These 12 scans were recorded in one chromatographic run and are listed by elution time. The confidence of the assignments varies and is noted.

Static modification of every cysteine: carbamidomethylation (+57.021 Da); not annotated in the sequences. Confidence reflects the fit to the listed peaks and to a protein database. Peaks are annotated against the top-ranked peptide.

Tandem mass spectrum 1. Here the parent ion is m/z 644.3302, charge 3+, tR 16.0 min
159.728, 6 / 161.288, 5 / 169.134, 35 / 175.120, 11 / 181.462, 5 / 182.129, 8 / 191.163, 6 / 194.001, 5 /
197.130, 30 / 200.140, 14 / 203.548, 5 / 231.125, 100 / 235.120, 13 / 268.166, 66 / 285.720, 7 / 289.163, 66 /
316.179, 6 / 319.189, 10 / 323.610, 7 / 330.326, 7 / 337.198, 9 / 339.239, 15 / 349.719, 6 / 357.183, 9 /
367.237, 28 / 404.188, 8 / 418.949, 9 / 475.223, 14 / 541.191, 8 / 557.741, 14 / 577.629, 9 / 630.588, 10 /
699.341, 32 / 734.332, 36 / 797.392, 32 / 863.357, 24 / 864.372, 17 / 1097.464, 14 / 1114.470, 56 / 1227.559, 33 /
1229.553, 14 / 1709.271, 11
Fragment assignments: 169.134 is int(PV-CO), 175.120 is y1, 182.129 is b2-H2O, 197.130 is int(PV), 200.140 is b2, 235.120 is int(HP), 268.166 is int(PVA), 289.163 is y3, 319.189 is b3-H2O, 337.198 is b3, 367.237 is int(PVAV), 404.188 is y4, 475.223 is y5, 557.741 is y11++, 699.341 is y14++, 734.332 is y7, 797.392 is y16++, 863.357 is y8, 1097.464 is y11-NH3, 1114.470 is y11, 1227.559 is y12
Possible identities:
* AKHPVAVLGGHECVADGGR selected as M+1, probability 99%
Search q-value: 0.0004

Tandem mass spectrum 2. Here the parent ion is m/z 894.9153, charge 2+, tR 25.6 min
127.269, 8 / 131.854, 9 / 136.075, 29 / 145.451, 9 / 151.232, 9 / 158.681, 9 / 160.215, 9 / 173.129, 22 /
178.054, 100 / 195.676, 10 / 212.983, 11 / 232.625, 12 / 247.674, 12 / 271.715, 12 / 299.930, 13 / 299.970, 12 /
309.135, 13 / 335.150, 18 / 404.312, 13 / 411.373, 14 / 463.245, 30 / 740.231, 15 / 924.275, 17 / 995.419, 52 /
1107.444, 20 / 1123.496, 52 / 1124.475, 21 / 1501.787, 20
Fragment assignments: 136.075 is immonium Y, 173.129 is a2, 463.245 is y3, 995.419 is y9, 1123.496 is y10
Possible identities:
* SLYSTIQGDTSGDCRK selected as M+1, probability 60%
* another sequence or form, probability 40%

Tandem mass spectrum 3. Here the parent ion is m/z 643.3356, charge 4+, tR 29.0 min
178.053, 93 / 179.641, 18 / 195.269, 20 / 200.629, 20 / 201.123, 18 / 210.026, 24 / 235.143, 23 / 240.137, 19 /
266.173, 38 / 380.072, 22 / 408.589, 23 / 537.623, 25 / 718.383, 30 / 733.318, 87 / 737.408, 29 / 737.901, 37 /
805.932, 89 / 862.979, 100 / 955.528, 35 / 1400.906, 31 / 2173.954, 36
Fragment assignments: 201.123 is b2, 266.173 is y4++, 537.623 is y13+++, 718.383 is y18+++, 737.408 is y12++, 805.932 is y13++, 955.528 is y16++
Possible identities:
* SLESENSVLHLQISEKEDVRTR selected as M+1, probability 90%
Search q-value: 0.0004

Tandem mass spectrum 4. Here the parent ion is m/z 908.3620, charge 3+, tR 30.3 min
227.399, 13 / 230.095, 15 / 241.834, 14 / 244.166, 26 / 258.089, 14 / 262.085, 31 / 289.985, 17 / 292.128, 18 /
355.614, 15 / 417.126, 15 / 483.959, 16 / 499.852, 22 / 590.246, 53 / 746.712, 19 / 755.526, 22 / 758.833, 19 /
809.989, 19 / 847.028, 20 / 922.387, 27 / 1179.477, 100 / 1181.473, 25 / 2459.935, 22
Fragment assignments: 230.095 is int(CP-CO), 244.166 is y2, 258.089 is int(CP), 262.085 is b2, 292.128 is int(QY), 590.246 is y10++, 922.387 is y8, 1179.477 is y10, 2459.935 is b21-H2O
Possible identities:
* TCPLSMQYQECGSPCTDTCSNPK selected as M+2, probability 60%
* another sequence or form, probability 40%

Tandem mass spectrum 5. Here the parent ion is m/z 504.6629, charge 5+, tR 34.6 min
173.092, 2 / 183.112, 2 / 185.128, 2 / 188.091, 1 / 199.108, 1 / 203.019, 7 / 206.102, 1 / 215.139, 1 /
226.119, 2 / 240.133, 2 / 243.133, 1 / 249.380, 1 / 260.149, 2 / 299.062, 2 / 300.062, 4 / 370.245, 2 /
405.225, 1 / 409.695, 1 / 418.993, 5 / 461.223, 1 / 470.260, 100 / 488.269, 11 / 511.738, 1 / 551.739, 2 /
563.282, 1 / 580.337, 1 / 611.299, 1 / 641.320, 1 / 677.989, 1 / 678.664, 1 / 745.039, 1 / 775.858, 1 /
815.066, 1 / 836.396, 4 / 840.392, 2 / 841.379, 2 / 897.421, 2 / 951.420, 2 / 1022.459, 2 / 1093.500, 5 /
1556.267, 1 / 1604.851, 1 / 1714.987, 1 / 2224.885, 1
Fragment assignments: no assignments
Possible identities: unassigned

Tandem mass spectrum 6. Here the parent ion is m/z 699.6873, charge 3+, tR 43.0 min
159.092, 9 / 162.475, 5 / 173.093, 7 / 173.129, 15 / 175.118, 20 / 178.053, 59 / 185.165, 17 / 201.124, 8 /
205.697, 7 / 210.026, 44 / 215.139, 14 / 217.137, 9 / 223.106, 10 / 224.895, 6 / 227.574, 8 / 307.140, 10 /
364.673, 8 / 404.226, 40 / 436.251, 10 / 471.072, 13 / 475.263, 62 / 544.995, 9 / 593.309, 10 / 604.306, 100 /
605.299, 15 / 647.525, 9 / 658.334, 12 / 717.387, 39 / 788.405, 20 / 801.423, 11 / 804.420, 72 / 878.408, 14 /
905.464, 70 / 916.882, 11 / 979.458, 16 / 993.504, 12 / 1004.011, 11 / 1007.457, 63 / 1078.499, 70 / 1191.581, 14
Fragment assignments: 173.093 is int(AT), 173.129 is int(SL-CO), 175.118 is y1, 201.124 is int(SL), 215.139 is int(IT), 404.226 is y4, 475.263 is y5, 604.306 is y6, 658.334 is b5, 717.387 is y7, 804.420 is y8, 878.408 is b7, 905.464 is y9, 1007.457 is b8, 1078.499 is b9, 1191.581 is b10
Possible identities:
* VCREIYGEAITSLEAATGR selected as M+1, probability 99%
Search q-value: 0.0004

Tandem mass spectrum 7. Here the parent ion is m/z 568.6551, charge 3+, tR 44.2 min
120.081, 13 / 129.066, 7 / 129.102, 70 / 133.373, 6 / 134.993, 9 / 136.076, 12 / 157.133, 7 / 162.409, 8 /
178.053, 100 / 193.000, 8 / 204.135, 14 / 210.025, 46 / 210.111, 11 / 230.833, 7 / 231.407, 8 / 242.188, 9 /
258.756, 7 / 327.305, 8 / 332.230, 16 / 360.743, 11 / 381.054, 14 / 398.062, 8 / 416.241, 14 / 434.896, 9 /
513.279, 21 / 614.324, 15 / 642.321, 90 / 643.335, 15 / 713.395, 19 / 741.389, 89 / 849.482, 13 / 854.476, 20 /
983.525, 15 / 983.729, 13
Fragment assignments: 120.081 is immonium F, 129.102 is a2, 204.135 is y2, 242.188 is int(LK), 332.230 is y3, 416.241 is y7-H2O++, 513.279 is b5, 614.324 is a6, 642.321 is b6, 713.395 is a7, 741.389 is b7, 849.482 is y7, 854.476 is b8, 983.525 is b9
Possible identities:
* GVRAEEVLEQFLKGK selected as M+1, probability 99%
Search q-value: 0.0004

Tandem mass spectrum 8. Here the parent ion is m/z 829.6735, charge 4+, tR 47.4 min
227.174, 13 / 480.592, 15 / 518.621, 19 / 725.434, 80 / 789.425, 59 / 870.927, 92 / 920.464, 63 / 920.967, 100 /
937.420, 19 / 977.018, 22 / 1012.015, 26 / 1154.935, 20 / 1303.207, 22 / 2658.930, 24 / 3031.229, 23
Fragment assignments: 227.174 is b2, 789.425 is y7, 870.927 is b16++, 920.464 is b17++, 920.967 is b17++ isotope
Possible identities:
* IITVEDHYREGGLGEAVLSAVGEEPGIM(ox)VTR selected as M+2, probability 55%
* another sequence or form, probability 45%

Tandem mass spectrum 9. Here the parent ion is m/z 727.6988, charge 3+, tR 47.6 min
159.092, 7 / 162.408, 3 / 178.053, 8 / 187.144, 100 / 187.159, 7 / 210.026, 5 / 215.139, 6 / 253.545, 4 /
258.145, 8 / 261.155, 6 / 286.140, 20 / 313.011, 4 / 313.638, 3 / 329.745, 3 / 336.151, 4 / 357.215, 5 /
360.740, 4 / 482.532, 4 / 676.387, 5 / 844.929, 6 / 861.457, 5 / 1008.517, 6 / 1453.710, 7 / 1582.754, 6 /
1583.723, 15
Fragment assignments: 159.092 is immonium W, 187.144 is a2, 215.139 is b2, 261.155 is y2, 286.140 is int(IN(deam)G), 676.387 is y5, 861.457 is y7, 1008.517 is y8, 1453.710 is y13, 1582.754 is y14
Possible identities:
* TIN(deam)GLVEGTAESFANTWKNK, probability 85%
* another sequence or form, probability 15%

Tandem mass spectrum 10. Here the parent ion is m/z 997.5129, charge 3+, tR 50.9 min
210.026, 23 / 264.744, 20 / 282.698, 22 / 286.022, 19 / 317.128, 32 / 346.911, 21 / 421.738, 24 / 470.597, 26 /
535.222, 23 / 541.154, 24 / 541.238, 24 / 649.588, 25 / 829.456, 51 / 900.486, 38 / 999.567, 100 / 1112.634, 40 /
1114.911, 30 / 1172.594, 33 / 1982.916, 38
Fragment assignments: 317.128 is b3, 541.238 is b5-NH3, 829.456 is y7, 900.486 is y8, 999.567 is y9, 1112.634 is y10
Possible identities:
* MANLQFAQGLMNQQSDVIVANNVQQVK selected as M+2, probability 55%
* another sequence or form, probability 45%

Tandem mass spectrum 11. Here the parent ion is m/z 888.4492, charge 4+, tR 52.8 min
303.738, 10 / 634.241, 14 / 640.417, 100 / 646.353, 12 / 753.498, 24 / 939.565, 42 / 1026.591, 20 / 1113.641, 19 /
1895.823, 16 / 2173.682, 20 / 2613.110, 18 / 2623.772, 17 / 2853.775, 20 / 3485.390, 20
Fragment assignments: 640.417 is y6, 646.353 is b6, 753.498 is y7, 939.565 is y9, 1026.591 is y10, 1113.641 is y11
Possible identities:
* TLNFAVASKNSFSHDISEMGLDASSGELPVVGIR selected as M+2, probability 60%
* another sequence or form, probability 40%

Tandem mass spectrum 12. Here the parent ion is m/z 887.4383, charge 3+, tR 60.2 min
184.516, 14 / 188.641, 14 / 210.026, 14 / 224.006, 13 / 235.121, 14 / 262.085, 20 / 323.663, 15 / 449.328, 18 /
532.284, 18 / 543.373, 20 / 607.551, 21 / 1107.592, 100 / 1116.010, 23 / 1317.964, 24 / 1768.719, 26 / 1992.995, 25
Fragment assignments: 262.085 is b2, 532.284 is y6, 1107.592 is y11
Possible identities:
* TCDDYQLCVIAVLPHILDTGAAGR selected as M+2, probability 60%
* another sequence or form, probability 40%

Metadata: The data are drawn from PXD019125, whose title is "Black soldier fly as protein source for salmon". Taxon: Salmo salar. Recorded for this sample: material: skin mucus; time: 7 weeks of feeding. Protease: trypsin. Instrument: Q Exactive (fragmentation by HCD).